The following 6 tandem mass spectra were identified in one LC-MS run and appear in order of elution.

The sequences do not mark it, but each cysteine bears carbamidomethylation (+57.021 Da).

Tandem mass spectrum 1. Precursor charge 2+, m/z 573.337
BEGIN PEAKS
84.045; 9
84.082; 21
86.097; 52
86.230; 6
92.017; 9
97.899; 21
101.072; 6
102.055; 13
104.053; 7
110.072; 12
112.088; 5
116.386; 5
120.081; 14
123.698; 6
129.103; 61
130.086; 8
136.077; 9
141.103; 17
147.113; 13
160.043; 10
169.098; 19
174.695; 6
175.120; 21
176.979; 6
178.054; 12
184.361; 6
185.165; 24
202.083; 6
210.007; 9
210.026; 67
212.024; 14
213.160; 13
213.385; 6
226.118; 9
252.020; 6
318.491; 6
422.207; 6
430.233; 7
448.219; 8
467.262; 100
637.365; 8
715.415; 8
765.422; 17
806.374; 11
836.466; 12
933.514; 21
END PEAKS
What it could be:
#1 VIPAGASAFGKK, probable
Bond coverage: 5 of 11 | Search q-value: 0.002
Annotation:
84.082  Imm-K-17
86.097  Imm-L/I
120.081  Imm-F
129.103  y1-18
130.086  y1-17
147.113  y1
185.165  a2
213.160  b2
226.118  int. PAG
467.262  y10^2+
637.365  y6
765.422  y8
836.466  y9
933.514  y10

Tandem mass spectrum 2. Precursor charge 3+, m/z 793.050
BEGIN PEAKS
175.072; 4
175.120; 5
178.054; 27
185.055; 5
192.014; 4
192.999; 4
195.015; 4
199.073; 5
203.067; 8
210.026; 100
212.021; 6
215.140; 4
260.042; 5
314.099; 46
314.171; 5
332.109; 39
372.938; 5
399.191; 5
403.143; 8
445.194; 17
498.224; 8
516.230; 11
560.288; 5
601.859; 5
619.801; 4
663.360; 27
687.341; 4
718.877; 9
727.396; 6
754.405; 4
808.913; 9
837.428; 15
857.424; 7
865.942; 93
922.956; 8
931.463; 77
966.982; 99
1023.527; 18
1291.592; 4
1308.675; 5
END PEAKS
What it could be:
#1 DSEIAMGGYQPYHLSTRQPAR, secure
Bond coverage: 10 of 20 | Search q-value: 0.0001
Annotation:
175.072  a2
175.120  y1
185.055  b2-18
203.067  b2
314.099  b3-18
314.171  int. EIA
332.109  b3
445.194  b4
498.224  b5-18
516.230  b5
663.360  y11^2+
718.877  y12-17^2+
727.396  y12^2+
808.913  y13^2+
837.428  y14^2+
857.424  y15-17^2+
865.942  y15^2+
922.956  y16-17^2+
931.463  y16^2+
966.982  y17^2+
1023.527  y18^2+
1308.675  y11-17

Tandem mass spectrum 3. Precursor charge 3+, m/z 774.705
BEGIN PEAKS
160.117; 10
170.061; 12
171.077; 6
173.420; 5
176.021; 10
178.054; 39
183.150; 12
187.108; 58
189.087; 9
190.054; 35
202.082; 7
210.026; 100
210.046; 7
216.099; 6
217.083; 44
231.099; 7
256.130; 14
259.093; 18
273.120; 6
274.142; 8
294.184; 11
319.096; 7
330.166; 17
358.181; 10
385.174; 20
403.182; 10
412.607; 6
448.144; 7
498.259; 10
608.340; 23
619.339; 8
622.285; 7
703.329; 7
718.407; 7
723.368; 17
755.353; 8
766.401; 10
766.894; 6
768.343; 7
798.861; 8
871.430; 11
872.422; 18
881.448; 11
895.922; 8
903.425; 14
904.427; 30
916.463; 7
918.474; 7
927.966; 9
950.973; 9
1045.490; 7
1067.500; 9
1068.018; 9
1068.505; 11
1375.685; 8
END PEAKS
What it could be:
#1 [+42.0106]-M[+15.9949]EEITEGVNNMNLAVDTQKK, probable
Bond coverage: 8 of 19 | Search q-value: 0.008
Annotation:
190.054  b1
319.096  b2
448.144  b3
619.339  y5
718.407  y6
766.401  y14^2+
872.422  y16-18^2+
881.448  y16^2+
1375.685  y12

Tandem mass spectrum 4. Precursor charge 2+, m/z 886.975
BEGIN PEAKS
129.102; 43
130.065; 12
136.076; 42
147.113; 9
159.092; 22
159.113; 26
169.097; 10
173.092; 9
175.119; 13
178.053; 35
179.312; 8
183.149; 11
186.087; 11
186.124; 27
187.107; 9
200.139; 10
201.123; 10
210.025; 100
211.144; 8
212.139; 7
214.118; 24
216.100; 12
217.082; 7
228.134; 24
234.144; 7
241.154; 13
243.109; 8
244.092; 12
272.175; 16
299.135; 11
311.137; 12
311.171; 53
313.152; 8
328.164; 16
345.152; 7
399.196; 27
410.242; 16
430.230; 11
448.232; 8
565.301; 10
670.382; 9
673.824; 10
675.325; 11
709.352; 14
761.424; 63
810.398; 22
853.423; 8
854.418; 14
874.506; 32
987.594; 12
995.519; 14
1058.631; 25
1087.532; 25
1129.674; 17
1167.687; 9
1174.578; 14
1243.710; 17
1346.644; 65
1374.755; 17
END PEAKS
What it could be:
#1 NVNAMNAAILPVMLSSK, secure
Bond coverage: 12 of 16 | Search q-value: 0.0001
Annotation:
129.102  y1-18
147.113  y1
186.124  a2
214.118  b2
234.144  y2
311.137  b3-17
328.164  b3
399.196  b4
565.301  y5
761.424  y7
874.506  y8
987.594  y9
1058.631  y10
1129.674  y11
1243.710  y12
1374.755  y13

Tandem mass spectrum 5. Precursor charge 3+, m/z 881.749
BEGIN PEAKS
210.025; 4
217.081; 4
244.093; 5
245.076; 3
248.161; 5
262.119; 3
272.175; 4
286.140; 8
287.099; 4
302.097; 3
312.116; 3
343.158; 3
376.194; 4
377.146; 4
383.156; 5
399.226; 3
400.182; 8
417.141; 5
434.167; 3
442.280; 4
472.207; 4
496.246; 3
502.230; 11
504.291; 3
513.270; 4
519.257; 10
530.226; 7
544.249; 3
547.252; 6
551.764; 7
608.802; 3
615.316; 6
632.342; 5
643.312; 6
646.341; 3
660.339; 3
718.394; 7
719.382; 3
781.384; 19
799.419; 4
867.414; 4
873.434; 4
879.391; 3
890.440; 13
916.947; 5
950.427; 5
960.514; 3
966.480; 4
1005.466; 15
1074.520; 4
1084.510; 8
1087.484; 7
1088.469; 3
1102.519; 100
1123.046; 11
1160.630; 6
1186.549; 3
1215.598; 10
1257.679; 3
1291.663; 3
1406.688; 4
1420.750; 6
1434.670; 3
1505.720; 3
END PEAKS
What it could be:
#1 DEGPPSEVVEVATFVHACEGDAVTK, secure
Bond coverage: 14 of 24 | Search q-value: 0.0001
Annotation:
217.081  a2
245.076  b2
248.161  y2
302.097  b3
544.249  y10^2+
781.384  y22^3+
867.414  y16^2+
879.391  y8
916.947  y17^2+
950.427  y9
966.480  y18^2+
1074.520  y20^2+
1087.484  y10
1123.046  y21^2+
1186.549  y11
1434.670  y13
1505.720  y14

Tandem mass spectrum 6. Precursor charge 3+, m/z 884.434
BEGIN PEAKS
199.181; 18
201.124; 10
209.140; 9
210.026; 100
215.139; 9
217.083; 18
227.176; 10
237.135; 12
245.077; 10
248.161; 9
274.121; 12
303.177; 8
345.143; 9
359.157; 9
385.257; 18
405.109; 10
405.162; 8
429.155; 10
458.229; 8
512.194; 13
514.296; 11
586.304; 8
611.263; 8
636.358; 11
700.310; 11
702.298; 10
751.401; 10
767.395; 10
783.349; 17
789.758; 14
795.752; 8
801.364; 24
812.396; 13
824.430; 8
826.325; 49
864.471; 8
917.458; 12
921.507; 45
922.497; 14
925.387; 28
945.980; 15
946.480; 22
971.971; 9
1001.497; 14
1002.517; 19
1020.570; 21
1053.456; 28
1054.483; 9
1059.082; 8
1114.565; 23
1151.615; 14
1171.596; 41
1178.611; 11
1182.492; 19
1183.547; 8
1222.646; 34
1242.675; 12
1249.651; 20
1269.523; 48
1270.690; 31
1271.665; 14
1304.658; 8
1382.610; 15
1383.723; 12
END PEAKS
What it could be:
#1 QETVEDVPCGNTVAMVGLDQFITK, probable
Bond coverage: 10 of 23 | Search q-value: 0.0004
Annotation:
248.161  y2
359.157  b3
429.155  int. PCGN
458.229  b4
702.298  b6
751.401  y6
783.349  b7-18
801.364  b7
917.458  y17-17^2+
921.507  y8
1020.570  y9
1151.615  y10
1222.646  y11

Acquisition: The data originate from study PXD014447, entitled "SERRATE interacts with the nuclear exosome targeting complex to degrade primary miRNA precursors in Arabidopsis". The biological source of the sample is Arabidopsis thaliana. Proteins were cut into peptides with trypsin. The peptides were measured on Q Exactive.